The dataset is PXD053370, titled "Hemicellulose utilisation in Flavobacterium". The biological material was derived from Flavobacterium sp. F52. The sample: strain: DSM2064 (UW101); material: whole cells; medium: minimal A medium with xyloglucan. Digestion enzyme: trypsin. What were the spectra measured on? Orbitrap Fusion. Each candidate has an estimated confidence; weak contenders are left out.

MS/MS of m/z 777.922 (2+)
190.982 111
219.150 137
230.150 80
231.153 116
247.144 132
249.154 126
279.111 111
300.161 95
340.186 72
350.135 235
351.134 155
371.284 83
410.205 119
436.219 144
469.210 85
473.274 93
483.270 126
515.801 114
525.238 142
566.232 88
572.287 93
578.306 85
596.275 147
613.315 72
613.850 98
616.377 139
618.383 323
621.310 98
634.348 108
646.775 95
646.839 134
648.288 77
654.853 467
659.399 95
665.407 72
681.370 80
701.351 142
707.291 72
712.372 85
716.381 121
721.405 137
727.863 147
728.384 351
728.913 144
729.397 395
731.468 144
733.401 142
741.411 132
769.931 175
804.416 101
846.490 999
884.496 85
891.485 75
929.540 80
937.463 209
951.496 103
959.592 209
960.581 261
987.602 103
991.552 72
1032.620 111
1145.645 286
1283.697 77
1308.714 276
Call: VFYDAIDIIETKK
Est. probability: 99%
Explained intensity: 45%; Source protein: Small ribosomal subunit protein uS7 (rpsG, A0A1G5J6L1); Observed mass: 1553.829 Da; Order not fixed by the main ion series: I9-K13
Assignments:
- a2, 219.150
- internal TK, 230.150
- b2, 247.144
- internal YDA, 350.135
- b3, 410.205
- y9(2+), 515.801
- b4, 525.238
- b5, 596.275
- y5, 618.383
- y11(2+), 654.853
- y12(2+), 728.384
- y6, 731.468
- y7, 846.490
- b8, 937.463
- y8, 959.592
- y10, 1145.645
- y11, 1308.714